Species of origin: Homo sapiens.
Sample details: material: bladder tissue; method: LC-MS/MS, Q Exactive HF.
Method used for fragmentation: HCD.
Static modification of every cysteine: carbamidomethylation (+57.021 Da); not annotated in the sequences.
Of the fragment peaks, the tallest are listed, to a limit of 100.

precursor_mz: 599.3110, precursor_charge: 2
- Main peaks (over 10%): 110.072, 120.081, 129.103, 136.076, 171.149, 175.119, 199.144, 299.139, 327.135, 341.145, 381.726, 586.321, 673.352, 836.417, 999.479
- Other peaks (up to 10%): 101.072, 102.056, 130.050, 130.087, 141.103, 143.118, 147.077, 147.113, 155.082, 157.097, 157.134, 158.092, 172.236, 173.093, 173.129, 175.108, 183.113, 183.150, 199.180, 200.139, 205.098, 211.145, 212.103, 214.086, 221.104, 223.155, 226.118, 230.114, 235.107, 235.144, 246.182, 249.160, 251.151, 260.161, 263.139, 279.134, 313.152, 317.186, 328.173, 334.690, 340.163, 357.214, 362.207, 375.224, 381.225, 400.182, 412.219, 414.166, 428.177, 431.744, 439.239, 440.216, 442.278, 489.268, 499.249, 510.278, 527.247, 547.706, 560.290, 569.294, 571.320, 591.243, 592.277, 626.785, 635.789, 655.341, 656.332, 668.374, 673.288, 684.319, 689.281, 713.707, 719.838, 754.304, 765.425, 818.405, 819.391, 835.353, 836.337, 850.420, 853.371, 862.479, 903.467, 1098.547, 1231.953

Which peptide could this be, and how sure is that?
VVYYSPNEVK
Conf.: 0.99

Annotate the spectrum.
[(102.056, "imm(E)"), (129.103, "y1-H2O"), (130.087, "y1-NH3"), (136.076, "imm(Y)"), (147.113, "y1"), (171.149, "a2"), (199.144, "b2"), (212.103, "internal PN"), (235.144, "internal VY-CO"), (246.182, "y2"), (263.139, "internal VY"), (299.139, "internal YY-CO"), (327.135, "internal YY"), (328.173, "y6-H2O++"), (341.145, "internal PNE"), (357.214, "y3-H2O"), (362.207, "b3"), (375.224, "y3"), (414.166, "internal YYS"), (428.177, "internal SPNE"), (440.216, "internal PNEV"), (489.268, "y4"), (569.294, "y5-NH3"), (586.321, "y5"), (655.341, "y6-H2O"), (656.332, "y6-NH3"), (673.352, "y6"), (818.405, "y7-H2O"), (819.391, "y7-NH3"), (836.417, "y7"), (999.479, "y8"), (1098.547, "y9")]

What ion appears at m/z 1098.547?
The peak at m/z 1098.547 is the ion y9, which here means the last 9 residues (VYYSPNEVK), charge 1+.

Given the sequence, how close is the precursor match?
Referenced to the computed m/z of 599.3111, the error is -0.2 ppm.

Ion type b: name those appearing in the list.
b2 and b3.